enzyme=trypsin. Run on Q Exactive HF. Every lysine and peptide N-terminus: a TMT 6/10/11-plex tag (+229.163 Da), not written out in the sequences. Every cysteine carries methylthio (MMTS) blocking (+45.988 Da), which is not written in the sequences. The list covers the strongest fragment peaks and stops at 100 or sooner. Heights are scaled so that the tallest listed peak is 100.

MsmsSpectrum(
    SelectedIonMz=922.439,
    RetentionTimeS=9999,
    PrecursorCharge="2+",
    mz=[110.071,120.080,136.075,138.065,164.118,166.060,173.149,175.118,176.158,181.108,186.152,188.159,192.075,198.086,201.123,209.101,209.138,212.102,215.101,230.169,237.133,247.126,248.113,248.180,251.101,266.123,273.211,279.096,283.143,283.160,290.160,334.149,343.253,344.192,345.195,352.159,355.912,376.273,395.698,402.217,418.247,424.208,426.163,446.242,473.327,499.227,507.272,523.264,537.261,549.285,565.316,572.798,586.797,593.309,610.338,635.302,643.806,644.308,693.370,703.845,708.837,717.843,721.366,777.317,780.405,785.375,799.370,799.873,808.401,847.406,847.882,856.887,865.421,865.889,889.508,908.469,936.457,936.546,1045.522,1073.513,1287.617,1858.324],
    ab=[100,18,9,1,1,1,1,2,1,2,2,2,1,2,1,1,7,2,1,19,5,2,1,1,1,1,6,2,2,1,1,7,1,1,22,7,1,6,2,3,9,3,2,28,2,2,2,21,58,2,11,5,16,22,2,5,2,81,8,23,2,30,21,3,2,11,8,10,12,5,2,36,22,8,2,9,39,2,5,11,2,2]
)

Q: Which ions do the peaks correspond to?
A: 110.071 (imm H), 644.308 (b10(2+)), 537.261 (b8(2+)), 936.457 (b7), 856.887 (b13(2+)), 717.843 (b11(2+)), 446.242 (b2), 593.309 (b3), 345.195 (b1), 865.421 (b6), 721.366 (b4), 230.169 (whole tag), 120.080 (imm F), 586.797 (b9(2+)), 808.401 (b5), 1073.513 (b8), 565.316 (a3), 799.873 (b12(2+) M+1), 418.247 (a2), 136.075 (imm Y), 799.370 (b12(2+)), 693.370 (a4), 352.159 (int. HVD), 209.138 (int. HV-CO), 237.133 (int. HV), 1045.522 (a8), 847.406 (b6-H2O), 635.302 (b10-H2O(2+)), 847.882 (b13-H2O(2+)), 181.108 (int. AH-CO), 426.163 (int. DFY), 1287.617 (b10), 279.096 (int. YD), 708.837 (b11-H2O(2+)), 780.405 (a5), 499.227 (int. HVDF), 247.126 (y2), 209.101 (int. AH), 251.101 (int. YD-CO), 266.123 (int. GAH), 215.101 (int. VD)

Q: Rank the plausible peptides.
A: DTFQSGAHVDFYDI (99%)

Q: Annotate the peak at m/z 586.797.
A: Peak at m/z 586.797, assigned b9(2+): the first 9 residues (DTFQSGAHV), charge 2+.

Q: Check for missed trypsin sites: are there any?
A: Missed sites: 0.